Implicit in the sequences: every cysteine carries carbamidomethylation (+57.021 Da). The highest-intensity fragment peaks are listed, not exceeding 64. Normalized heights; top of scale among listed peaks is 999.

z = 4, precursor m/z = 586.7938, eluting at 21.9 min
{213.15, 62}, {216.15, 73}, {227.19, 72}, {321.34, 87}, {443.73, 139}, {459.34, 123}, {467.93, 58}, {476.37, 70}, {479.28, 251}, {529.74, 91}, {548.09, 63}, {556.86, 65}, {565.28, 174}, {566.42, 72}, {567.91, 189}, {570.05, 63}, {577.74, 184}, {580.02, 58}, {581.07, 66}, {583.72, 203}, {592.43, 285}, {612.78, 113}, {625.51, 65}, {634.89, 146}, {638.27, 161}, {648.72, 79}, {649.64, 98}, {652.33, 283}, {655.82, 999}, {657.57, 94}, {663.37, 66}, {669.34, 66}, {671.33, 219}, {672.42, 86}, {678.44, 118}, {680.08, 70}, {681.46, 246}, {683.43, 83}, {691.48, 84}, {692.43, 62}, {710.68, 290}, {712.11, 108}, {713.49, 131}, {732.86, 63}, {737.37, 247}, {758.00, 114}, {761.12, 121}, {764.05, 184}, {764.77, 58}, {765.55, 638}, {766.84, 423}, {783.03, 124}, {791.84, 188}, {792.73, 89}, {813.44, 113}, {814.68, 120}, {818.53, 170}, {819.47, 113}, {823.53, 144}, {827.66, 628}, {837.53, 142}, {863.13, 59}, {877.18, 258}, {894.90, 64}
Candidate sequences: {"SRGASPDFTQTRDYAVLSASSK": 0.99}
Theoretical neutral mass: 2343.1455 Da | Mass error: +0.3 ppm | Intensity explained: 35% | Neutral mass: 2343.146 Da | Stretches of unproven order: S1-S5, T11-D13, S18-A19, S20-K22
Fragment ions:
mz,ion
227.19,b(2)-NH3+
321.34,y(3)+
459.34,b(5)+
479.28,y(5)+
592.43,y(6)+
649.64,y(12)++
671.33,b(7)+
672.42,b(7)+ M+1
691.48,y(7)+
710.68,b(13)++
713.49,y(13)++
764.05,y(14)++
783.03,b(14)-H2O++
791.84,b(14)++
818.53,b(8)+
819.47,b(8)+ M+1
827.66,b(15)++
837.53,y(15)++
877.18,b(16)++
894.90,y(16)++

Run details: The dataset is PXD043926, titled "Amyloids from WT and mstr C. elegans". The sample analysed here came from Caenorhabditis elegans. The peptides result from digestion with trypsin. Which instrument and fragmentation? Orbitrap Fusion Lumos and HCD. Low-resolution MS/MS; allow 0.5 m/z on fragment masses.